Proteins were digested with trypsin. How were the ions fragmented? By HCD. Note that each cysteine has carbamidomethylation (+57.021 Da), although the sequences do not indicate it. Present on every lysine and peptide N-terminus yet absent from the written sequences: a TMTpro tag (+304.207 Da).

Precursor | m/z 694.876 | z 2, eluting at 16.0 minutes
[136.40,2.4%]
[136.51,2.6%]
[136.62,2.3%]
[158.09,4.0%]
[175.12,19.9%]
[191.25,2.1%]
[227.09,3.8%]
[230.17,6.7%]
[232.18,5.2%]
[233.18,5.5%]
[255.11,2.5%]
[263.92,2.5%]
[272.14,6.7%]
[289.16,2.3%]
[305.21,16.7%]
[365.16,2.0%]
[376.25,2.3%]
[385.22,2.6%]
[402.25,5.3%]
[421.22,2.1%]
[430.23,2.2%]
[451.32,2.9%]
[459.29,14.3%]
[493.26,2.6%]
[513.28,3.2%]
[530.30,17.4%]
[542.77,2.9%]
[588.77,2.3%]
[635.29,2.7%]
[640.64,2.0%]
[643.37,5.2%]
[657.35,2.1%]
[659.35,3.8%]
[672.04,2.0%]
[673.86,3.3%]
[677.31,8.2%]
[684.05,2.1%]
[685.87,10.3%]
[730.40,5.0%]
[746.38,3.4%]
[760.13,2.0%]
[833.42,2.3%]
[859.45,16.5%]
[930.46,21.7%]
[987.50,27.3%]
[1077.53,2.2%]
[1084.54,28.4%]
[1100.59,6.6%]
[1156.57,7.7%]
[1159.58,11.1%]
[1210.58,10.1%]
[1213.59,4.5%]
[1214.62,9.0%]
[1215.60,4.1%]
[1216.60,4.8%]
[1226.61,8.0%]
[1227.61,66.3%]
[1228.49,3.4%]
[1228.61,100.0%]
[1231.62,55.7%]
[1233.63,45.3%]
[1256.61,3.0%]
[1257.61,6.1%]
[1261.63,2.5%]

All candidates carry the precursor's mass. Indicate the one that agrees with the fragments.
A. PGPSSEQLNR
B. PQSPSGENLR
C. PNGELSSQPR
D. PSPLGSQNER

A

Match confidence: 0.99
Peak identities: 930.46 is y8, 175.12 is y1, 530.30 is y4, 305.21 is cleaved tag, 859.45 is b6, 459.29 is b2, 685.87 is precursor-H2O^2, 272.14 is y2-NH3, 1100.59 is b8, 402.25 is y3, 643.37 is b4, 730.40 is b5, 158.09 is y1-NH3, 659.35 is y5, 746.38 is y6, 513.28 is y4-NH3, 385.22 is y3-NH3, 289.16 is y2, 833.42 is y7